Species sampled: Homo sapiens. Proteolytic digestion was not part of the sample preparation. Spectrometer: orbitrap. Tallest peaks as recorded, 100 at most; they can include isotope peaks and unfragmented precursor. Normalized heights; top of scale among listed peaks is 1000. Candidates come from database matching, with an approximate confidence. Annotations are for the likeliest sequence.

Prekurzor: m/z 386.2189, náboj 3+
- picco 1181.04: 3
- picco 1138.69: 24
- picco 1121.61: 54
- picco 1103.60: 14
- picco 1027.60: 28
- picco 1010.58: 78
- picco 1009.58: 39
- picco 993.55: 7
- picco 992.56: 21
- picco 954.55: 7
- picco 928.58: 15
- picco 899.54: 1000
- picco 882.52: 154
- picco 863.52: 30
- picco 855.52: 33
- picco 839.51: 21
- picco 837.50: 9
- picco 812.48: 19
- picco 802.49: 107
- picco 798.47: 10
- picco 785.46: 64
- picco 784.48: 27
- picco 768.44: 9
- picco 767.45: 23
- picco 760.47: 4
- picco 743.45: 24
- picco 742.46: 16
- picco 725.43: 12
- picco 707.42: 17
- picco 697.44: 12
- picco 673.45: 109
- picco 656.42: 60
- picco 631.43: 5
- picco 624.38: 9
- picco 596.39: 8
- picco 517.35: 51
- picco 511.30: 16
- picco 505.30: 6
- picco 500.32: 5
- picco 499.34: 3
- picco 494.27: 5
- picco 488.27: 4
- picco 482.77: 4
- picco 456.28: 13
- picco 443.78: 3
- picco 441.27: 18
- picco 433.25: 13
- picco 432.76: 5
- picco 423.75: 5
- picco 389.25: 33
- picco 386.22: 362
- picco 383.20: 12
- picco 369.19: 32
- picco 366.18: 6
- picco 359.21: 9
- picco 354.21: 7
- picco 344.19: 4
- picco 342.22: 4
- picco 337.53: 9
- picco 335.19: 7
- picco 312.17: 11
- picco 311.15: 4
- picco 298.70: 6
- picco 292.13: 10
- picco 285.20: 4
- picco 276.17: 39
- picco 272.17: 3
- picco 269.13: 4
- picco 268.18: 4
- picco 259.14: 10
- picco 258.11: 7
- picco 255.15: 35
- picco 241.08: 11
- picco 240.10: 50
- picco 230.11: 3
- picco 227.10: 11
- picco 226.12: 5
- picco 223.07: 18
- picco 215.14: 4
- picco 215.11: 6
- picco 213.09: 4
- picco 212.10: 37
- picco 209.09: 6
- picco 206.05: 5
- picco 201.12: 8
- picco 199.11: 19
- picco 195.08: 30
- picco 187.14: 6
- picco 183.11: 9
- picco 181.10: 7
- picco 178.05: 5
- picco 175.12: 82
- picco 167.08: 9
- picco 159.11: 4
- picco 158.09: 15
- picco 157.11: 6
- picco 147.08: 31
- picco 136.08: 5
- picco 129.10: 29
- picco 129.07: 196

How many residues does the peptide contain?
Its length is 9 residues.

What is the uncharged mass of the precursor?
The calculation (m/z − 1.00728) × 3 returns 1155.635 Da.

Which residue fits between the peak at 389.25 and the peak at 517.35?
The interval measures 128.10 and matches lysine (K), residue mass 128.09.

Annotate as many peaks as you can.
| m/z | ion |
|---|---|
| 157.11 | y_1-H2O |
| 158.09 | y_1-NH3 |
| 175.12 | y_1 |
| 187.14 | IT-CO internal |
| 199.11 | PE-CO internal |
| 209.09 | PE-H2O internal |
| 215.14 | IT internal |
| 226.12 | QP internal |
| 227.10 | PE internal |
| 230.11 | a_2 |
| 240.10 | b_2-H2O |
| 241.08 | b_2-NH3 |
| 258.11 | b_2 |
| 259.14 | y_2-NH3 |
| 276.17 | y_2 |
| 285.20 | RK internal |
| 383.20 | PER internal |
| 389.25 | y_3 |
| 441.27 | y_7-H2O(2+) |
| 499.34 | y_4-H2O |
| 500.32 | y_4-NH3 |
| 505.30 | y_8-H2O(2+) |
| 511.30 | PERK internal |
| 517.35 | y_4 |
| 624.38 | PERKI internal |
| 656.42 | y_5-NH3 |
| 673.45 | y_5 |
| 725.43 | PERKIT internal |
| 784.48 | y_6-H2O |
| 785.46 | y_6-NH3 |
| 802.49 | y_6 |
| 882.52 | y_7-NH3 |
| 899.54 | y_7 |
| 1010.58 | y_8-NH3 |
| 1027.60 | y_8 |

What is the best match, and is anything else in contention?
- EQPERKITR | 0.99

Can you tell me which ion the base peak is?
m/z 899.54, ion y_7, the last 7 residues (PERKITR), charge 1+.

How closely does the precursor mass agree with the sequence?
Theoretical m/z 386.2193; mass error -1.0 ppm.

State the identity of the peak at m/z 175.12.
m/z 175.12: y_1, the last residue (R), charge 1+.